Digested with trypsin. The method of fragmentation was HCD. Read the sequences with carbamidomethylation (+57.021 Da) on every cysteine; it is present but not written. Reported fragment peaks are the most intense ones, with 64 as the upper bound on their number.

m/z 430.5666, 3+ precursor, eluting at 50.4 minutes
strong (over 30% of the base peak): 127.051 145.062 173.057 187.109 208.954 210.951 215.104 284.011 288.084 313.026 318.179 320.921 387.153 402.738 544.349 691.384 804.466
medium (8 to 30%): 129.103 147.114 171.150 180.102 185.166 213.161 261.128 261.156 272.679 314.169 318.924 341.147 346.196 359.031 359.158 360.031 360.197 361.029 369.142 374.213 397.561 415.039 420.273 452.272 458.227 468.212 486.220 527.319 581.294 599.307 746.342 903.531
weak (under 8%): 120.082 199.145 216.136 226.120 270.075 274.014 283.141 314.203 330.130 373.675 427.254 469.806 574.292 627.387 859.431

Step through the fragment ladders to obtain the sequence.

The 3+ precursor at m/z 430.5666 corresponds to a neutral mass of 1288.678 Da.

y series (read from the C-terminus; start 19.018, water plus a proton):
y1 147.114: +128.096 = K
y2 261.156: +114.042 = N
y3 318.179: +57.023 = G
y5 544.349: +226.170 = a mass that would fit L/I + L/I
y6 691.384: +147.035 = M(+15.99)
y7 804.466: +113.082 = L/I
y8 903.531: +99.065 = V
Intact peptide (MH+) less the final y ion: 386.15 = unidentified residues

b ions read from the N-terminal end; the starting point is a proton (1.007):
b2 173.057: +172.050 = a mass that would fit D + G
b3 288.084: +115.027 = D
b4 387.153: +99.069 = V
b5 486.220: +99.067 = V
b6 599.307: +113.087 = L/I
b7 746.342: +147.035 = M(+15.99)
b8 859.431: +113.089 = L/I

Between the cleavages of b 859.431 and y 318.179, by the precursor mass: 113.08 = L/I

So far the sequence reads <gap 172.050>DVVLM(ox)LLGNK, with masses in place of the unread parts. L is written for L/I.

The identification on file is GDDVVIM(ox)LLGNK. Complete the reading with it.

Gap 172.050 -> GD (172.048)
Its calculated mass is 1288.670 Da, and the precursor gives 1288.678.

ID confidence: 99%
What each peak is: y1 at 147.11; y2 at 261.16; y3 at 318.18; y4^2 at 216.14; y5 at 544.35; y5^2 at 272.68; y6 at 691.38; y6^2 at 346.20; y7 at 804.47; y7^2 at 402.74; y8 at 903.53; y8^2 at 452.27; b2 at 173.06; b3 at 288.08; b4 at 387.15; b5 at 486.22; b6 at 599.31; b7 at 746.34; b8 at 859.43; y1-H2O at 129.10; y5-NH3 at 527.32; y6-CH4SO at 627.39; y8-CH4SO^2 at 420.27; b3-H2O at 270.08; b4-H2O at 369.14; b5-H2O at 468.21; b6-H2O at 581.29; a2 at 145.06; a4 at 359.16; a5 at 458.23; internal-VV-CO at 171.15; internal-VI-CO at 185.17; internal-DV-CO at 187.11; internal-VV at 199.15; internal-VI at 213.16; internal-DV at 215.10; internal-IM(ox) at 261.13; internal-DDV at 330.13; internal-VIM(ox) at 360.20; internal-IM(ox)L at 374.21; internal-DVVI at 427.25